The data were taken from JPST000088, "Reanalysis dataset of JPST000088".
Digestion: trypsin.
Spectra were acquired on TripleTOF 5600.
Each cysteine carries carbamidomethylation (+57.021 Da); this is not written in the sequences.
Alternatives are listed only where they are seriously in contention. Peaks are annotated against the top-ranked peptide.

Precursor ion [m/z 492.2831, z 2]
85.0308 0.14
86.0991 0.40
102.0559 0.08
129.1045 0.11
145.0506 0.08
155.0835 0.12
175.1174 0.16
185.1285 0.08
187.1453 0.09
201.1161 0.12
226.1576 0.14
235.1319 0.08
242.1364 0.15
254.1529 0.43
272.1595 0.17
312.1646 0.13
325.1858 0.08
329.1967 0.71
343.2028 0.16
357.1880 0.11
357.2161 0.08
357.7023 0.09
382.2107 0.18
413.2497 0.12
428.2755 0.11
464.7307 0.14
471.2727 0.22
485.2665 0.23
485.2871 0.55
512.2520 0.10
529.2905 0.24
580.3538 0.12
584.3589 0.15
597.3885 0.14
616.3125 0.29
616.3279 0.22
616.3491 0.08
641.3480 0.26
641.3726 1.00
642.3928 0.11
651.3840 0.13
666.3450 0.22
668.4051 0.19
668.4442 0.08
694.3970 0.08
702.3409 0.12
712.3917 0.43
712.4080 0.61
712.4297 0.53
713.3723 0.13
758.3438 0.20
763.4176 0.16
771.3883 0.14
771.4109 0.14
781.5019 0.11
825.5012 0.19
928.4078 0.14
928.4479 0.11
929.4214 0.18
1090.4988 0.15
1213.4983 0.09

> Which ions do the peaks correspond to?
175.1174 → y1 +R
641.3726 → y5
712.4080 → y6 +A
185.1285 → b2 +AL
272.1595 → b3 +S
343.2028 → b4 +A
712.3917 → b7 +QQI
254.1529 → b3-H2O
325.1858 → b4-H2O
694.3970 → b7-H2O
86.0991 → imm. L/I

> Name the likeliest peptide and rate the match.
ALSAQQIPR
Conf.: 95%

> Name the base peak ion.
m/z 641.3726 is assigned as y5, that is, the last 5 residues (QQIPR), charge 1+.

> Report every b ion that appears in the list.
b2, b3, b4 and b7.

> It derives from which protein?
Transcription termination factor 3, mitochondrial (MTERF3, Q96E29), residues 2 to 10.